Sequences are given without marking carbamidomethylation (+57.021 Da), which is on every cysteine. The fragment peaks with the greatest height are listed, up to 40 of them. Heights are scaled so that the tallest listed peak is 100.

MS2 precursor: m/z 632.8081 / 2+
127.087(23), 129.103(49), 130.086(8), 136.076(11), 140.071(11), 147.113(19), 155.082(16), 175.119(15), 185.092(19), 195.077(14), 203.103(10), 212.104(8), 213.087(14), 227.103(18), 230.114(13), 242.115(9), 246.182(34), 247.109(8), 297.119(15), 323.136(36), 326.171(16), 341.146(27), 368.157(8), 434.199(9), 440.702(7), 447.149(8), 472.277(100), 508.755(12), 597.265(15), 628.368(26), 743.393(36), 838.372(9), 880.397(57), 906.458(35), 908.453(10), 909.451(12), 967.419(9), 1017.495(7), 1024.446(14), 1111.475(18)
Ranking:
  ETQYDGVPEVK	confident
Mass error: +2.6 ppm | Cleavages seen: 6 of 10 | Order not shown by the fragments: E1-Q3, G6-V7, P8-E9
Marked peaks: 129.10: y(1)-H2O; 130.09: y(1)-NH3; 136.08: immonium Y; 147.11: y(1); 203.10: a(2); 212.10: internal-TQ-H2O; 213.09: b(2)-H2O; 227.10: internal-PE; 230.11: internal-TQ; 246.18: y(2); 326.17: internal-VPE; 341.15: b(3)-H2O; 472.28: y(4); 508.76: y(9)-H2O^2+; 628.37: y(6); 743.39: y(7); 906.46: y(8); 1017.50: y(9)-NH3
Probably mixed in: GPSGSPWYGSDR/2 at m/z 633.28, with 155.08: b(2); 175.12: y(1); 242.12: b(3); 434.20: y(4); 597.27: y(5); 880.40: y(7); 1024.45: y(9); 1111.48: y(10)

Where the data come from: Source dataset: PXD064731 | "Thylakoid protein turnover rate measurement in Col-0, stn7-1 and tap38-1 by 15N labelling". Derived from Arabidopsis thaliana. The study asks how state transitions affect thylakoid protein turnover in Arabidopsis. In vivo 15N labelling was used to measure turnover rates in wild type Col-0 and in stn7-1 and tap38-1 knockout mutants, which are locked in State I and State II respectively. Only two wild-type runs, at labelling time points T0 and T1, are present here. Recorded for this sample: strain: Col-0; genotype: wild type; treatment: 15N metabolic labelling. Digestion of the proteins employed trypsin. The measurements used Orbitrap Exploris 240 as the mass spectrometer and HCD for fragmentation.